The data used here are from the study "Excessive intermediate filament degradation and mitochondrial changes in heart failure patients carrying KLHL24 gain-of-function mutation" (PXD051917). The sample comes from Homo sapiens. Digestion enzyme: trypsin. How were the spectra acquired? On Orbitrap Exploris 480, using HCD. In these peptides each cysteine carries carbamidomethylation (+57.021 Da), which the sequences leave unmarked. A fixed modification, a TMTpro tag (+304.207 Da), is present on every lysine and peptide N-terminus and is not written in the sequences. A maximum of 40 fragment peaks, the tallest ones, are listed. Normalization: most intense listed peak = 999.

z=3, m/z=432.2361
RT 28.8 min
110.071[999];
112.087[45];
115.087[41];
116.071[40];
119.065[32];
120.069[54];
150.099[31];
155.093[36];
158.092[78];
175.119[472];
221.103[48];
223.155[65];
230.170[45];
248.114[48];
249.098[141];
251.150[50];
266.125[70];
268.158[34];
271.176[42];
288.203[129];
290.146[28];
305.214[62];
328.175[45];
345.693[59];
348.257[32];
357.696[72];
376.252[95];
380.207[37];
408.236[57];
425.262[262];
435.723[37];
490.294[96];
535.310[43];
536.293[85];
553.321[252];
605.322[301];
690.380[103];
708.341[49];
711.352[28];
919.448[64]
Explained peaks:
175.119	y1
288.203	y2
425.262	y3
553.321	y4
690.380	y5
345.693	y5^2
919.448	y7
376.252	b1
490.294	b2
605.322	b3
435.723	b5^2
158.092	y1-NH3
271.176	y2-NH3
408.236	y3-NH3
535.310	y4-H2O
536.293	y4-NH3
348.257	a1
223.155	internal HI-CO
251.150	internal HI
266.125	internal HQ
110.071	Imm-H
112.087	Imm-R-NH3
305.214	tag ion
Proposed sequence: ANDHQHIR [high, 99%]
Modifications: only the fixed ones; Calculated monoisotopic mass: 1293.6863 Da; Intensity explained: 81%; Cleavages seen: 7 of 7; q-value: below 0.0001; From protein: Galactose-1-phosphate uridylyltransferase (GALT, P07902); Organism: Homo sapiens